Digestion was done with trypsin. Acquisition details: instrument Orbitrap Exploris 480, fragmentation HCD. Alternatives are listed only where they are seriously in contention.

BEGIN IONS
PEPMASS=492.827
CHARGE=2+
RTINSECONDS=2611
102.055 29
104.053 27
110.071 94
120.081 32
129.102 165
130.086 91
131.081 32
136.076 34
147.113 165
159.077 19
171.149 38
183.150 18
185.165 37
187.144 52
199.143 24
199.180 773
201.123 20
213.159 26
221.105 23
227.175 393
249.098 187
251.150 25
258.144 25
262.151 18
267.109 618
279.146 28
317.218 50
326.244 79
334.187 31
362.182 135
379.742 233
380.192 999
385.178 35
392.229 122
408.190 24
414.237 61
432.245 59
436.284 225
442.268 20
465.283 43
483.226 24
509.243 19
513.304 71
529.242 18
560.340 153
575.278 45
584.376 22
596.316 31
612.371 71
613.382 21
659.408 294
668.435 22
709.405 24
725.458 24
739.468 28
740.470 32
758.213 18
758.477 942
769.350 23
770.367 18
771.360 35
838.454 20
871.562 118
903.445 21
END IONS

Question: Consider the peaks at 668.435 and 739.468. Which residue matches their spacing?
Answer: Measured gap 71.033 versus residue mass 71.037: a match to alanine (A).

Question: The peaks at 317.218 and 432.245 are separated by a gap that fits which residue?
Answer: A residue mass of 115.027, that of aspartate (D), matches the observed gap of 115.027.

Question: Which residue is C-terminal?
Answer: Lysine [K].

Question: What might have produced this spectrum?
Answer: IIVVKDAVK
Est. probability: 99%
Competing matches: none

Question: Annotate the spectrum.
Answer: 147.11 -> y_1 | 317.22 -> y_3 | 432.25 -> y_4 | 560.34 -> y_5 | 659.41 -> y_6 | 758.48 -> y_7 | 379.74 -> y_7++ | 871.56 -> y_8 | 436.28 -> y_8++ | 227.18 -> b_2 | 326.24 -> b_3 | 668.44 -> b_6 | 739.47 -> b_7 | 129.10 -> y_1-H2O | 130.09 -> y_1-NH3 | 414.24 -> y_4-H2O | 740.47 -> y_7-H2O | 199.18 -> a_2 | 171.15 -> internal VV-CO | 185.17 -> internal IV-CO | 199.14 -> internal VV | 213.16 -> internal IV | 442.27 -> internal VVKD